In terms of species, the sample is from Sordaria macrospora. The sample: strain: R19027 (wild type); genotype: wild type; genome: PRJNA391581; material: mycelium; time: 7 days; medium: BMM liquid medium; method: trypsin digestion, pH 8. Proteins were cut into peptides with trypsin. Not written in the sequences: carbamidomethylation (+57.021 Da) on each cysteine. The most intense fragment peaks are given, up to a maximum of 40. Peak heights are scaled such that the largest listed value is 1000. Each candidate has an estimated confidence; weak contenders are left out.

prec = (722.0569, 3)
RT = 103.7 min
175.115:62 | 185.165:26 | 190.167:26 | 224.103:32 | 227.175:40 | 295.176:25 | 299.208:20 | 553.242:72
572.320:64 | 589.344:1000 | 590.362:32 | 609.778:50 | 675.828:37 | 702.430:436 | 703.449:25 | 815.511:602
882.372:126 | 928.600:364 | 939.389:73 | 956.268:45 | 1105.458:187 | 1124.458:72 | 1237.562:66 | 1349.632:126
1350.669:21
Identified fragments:
589.344 → y5
295.176 → y5^2
702.430 → y6
815.511 → y7
928.600 → y8
882.372 → b7
939.389 → b8
1349.632 → b12
572.320 → y5-17
1105.458 → b10-18
553.242 → b10-18^2
609.778 → b11-18^2
227.175 → LL internal
Putative IDs:
1. DGYRFDQGPSLLLLPGLFR [90%]
Modifications: none
Precursor error: +0.6 ppm
Bond coverage: 6 of 18
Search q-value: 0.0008
From protein: Phytoene desaturase (SMACR_01244, A0A8S8ZJK3)
Precursor neutral mass: 2163.149 Da
Order taken from the database: D1-Q7, P9-L11, P15-R19